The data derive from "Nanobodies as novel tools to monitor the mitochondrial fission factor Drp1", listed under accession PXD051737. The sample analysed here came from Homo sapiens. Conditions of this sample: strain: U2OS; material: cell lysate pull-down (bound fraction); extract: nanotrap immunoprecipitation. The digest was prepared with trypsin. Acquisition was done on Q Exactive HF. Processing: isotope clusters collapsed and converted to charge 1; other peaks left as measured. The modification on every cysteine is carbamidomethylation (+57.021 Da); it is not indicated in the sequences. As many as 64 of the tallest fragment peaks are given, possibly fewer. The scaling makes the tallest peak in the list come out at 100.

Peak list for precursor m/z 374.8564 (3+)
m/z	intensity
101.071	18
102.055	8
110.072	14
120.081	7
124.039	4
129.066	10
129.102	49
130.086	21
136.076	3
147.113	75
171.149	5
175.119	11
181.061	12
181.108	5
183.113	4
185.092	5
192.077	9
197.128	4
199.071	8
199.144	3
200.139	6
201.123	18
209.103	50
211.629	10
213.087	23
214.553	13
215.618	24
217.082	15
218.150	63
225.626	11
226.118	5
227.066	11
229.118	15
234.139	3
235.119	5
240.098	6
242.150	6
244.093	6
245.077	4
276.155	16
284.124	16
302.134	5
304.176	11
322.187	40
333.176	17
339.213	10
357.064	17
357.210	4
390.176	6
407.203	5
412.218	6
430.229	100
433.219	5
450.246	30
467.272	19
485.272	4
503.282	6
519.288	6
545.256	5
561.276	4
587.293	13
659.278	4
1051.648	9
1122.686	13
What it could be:
* AHLQQDPDAK (99%)
Formula: C47H75N15O17; Error: +0.7 ppm; Intensity explained: 67%; Backbone bonds with an ion: 8 of 9; From protein: S-adenosylmethionine synthase isoform type-2 (MAT2A, P31153); Location: 44-53; Protein's organism: Homo sapiens; Precursor neutral mass: 1121.547 Da; Cleavage: one end was not made by the enzyme
Peaks accounted for:
m/z 101.071: immonium Q
m/z 110.072: immonium H
m/z 129.102: y1-H2O+
m/z 130.086: y1-NH3+
m/z 147.113: y1+
m/z 181.108: a2+
m/z 185.092: DP-CO internal
m/z 200.139: y2-H2O+
m/z 201.123: y2-NH3+
m/z 209.103: b2+
m/z 213.087: DP internal
m/z 215.618: y4++
m/z 218.150: y2+
m/z 225.626: b4++
m/z 242.150: LQ internal
m/z 244.093: QD internal
m/z 284.124: PDA internal
m/z 304.176: b3-H2O+
m/z 322.187: b3+
m/z 333.176: y3+
m/z 412.218: y4-H2O+
m/z 430.229: y4+
m/z 433.219: b4-NH3+
m/z 450.246: b4+
m/z 545.256: y5+
m/z 561.276: b5-NH3+